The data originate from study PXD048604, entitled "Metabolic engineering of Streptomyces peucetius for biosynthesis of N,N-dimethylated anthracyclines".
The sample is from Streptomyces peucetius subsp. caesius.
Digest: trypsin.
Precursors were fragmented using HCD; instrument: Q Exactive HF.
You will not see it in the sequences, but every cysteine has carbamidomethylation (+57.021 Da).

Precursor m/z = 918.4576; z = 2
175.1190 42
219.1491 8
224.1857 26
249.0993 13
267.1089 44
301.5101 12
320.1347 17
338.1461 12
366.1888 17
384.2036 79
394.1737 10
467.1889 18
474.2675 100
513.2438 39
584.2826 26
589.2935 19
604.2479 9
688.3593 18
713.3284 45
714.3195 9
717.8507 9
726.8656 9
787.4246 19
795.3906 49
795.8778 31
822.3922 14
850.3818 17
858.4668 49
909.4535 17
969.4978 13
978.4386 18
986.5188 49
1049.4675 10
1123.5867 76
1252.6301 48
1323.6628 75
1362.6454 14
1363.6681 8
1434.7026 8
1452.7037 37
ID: FVHEAEHQAVVDAVER
Confidence in the match: 0.99
Modifications: none
Precursor mass error: +2.4 ppm
Explained intensity: 91%
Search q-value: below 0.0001
Assignments:
ion	m/z
y1	175.1190
y4	474.2675
y5	589.2935
y6	688.3593
y7	787.4246
y8	858.4668
y9	986.5188
y10	1123.5867
y11	1252.6301
y12	1323.6628
y13	1452.7037
y13 2+	726.8656
y14 2+	795.3906
b3	384.2036
b4	513.2438
b5	584.2826
b6	713.3284
b7	850.3818
b8	978.4386
b9	1049.4675
b12	1362.6454
y9-NH3	969.4978
y13-H2O	1434.7026
y13-H2O 2+	717.8507
b3-H2O	366.1888
b15-H2O 2+	822.3922
a2	219.1491
p-H2O 2+	909.4535
internal-HE-H2O	249.0993
internal-HE	267.1089
internal-HEA-H2O	320.1347
internal-HEA	338.1461
internal-HEAE	467.1889